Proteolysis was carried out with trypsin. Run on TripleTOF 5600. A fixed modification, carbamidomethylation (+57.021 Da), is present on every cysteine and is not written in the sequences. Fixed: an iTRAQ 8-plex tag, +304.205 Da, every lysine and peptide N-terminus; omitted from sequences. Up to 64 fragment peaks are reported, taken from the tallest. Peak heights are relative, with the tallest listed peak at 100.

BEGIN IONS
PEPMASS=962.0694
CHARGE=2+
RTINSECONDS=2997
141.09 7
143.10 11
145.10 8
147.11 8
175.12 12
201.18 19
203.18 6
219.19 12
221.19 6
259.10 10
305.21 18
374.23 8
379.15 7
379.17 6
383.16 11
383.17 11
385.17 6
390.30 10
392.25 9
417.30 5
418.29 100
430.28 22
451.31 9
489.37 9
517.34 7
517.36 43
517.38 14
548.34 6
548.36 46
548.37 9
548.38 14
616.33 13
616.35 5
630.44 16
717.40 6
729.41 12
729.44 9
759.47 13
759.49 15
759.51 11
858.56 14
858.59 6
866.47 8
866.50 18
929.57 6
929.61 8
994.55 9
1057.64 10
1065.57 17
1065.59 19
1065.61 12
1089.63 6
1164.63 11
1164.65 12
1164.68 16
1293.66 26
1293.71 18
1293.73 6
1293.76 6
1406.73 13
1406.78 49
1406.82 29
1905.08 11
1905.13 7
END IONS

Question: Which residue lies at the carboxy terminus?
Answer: Arginine, symbol R.

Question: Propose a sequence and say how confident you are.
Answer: LVLEVAQHLGEGVVR [99%]

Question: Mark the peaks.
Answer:
- 175.12: y1
- 430.28: y4
- 616.35: y6
- 729.41: y7
- 866.50: y8
- 994.55: y9
- 1065.57: y10
- 1164.65: y11
- 1293.71: y12
- 1406.78: y13
- 418.29: b1
- 517.36: b2
- 630.44: b3
- 759.49: b4
- 858.56: b5
- 929.61: b6
- 1057.64: b7
- 390.30: a1
- 489.37: a2

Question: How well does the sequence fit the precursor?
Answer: The expected m/z is 962.0701, making the error -0.7 ppm.

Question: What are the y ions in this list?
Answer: y1, y4, y6, y7, y8, y9, y10, y11, y12 and y13.

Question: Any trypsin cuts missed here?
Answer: There are none.

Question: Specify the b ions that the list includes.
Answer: b1, b2, b3, b4, b5, b6 and b7.